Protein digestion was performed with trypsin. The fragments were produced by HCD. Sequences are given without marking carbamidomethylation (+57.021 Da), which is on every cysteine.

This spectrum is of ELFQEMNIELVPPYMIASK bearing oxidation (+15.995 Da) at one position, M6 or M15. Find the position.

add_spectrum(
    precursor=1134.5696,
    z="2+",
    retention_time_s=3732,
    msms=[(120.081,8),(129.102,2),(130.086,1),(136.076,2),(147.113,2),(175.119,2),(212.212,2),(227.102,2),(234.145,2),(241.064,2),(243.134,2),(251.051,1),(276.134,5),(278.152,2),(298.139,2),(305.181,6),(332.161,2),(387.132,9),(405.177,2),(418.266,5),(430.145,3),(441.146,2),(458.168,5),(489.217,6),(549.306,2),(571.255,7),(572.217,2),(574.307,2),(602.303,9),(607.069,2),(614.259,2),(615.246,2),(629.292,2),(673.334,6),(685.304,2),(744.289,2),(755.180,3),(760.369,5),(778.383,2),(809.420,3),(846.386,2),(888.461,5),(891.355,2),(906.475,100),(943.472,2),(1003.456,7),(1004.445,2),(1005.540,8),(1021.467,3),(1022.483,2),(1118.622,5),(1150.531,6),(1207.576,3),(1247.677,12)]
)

Position of the modification: M6. Written out: ELFQEM[Oxidation]NIELVPPYMIASK. When tested against y8 at 906.475, y9 at 1005.540 and y11 at 1247.677, the placement at M6 holds and the placement at M15 does not.

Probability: 99%
Fragment ions: 147.113 -> y1, 234.145 -> y2, 305.181 -> y3, 418.266 -> y4, 549.306 -> y5, 809.420 -> y7, 906.475 -> y8, 1005.540 -> y9, 1118.622 -> y10, 1247.677 -> y11, 243.134 -> b2, 1021.467 -> b8, 129.102 -> y1-H2O, 130.086 -> y1-NH3, 888.461 -> y8-H2O, 629.292 -> b5-H2O, 891.355 -> b7-NH3, 1003.456 -> b8-H2O, 1004.445 -> b8-NH3, 276.134 -> int FQ, 405.177 -> int FQE, 489.217 -> int PPYM, 602.303 -> int PPYMI, 673.334 -> int PPYMIA, 120.081 -> immonium F, 136.076 -> immonium Y